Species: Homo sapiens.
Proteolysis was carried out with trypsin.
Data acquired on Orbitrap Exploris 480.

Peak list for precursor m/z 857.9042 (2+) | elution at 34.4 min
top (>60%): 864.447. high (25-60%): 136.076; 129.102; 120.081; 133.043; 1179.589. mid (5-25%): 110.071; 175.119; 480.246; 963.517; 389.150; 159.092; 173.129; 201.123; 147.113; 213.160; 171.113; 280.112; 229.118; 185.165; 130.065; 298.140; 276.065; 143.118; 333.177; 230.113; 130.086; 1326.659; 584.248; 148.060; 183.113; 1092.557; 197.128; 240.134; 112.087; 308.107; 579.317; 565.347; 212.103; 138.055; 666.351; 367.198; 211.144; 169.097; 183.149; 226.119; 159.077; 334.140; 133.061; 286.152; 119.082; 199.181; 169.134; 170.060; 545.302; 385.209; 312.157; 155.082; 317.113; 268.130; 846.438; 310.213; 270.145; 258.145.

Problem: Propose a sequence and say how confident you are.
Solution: IDC[+57.0215]FSEVPTSVFGEK (confident)

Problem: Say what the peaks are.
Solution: immonium F at 120.081, y1-H2O at 129.102, y1-NH3 at 130.086, immonium C(cam) at 133.043, y1 at 147.113, a2 at 201.123, b2 at 229.118, y2-H2O at 258.145, y3 at 333.177, FGE internal at 334.140, VPTS internal at 385.209, b3 at 389.150, y4 at 480.246, y5 at 579.317, y6 at 666.351, y8-H2O at 846.438, y8 at 864.447, y9 at 963.517, y10 at 1092.557, y11 at 1179.589, y12 at 1326.659

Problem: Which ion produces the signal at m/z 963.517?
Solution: The identity of the m/z 963.517 peak is y9: the last 9 residues (VPTSVFGEK), charge 1+.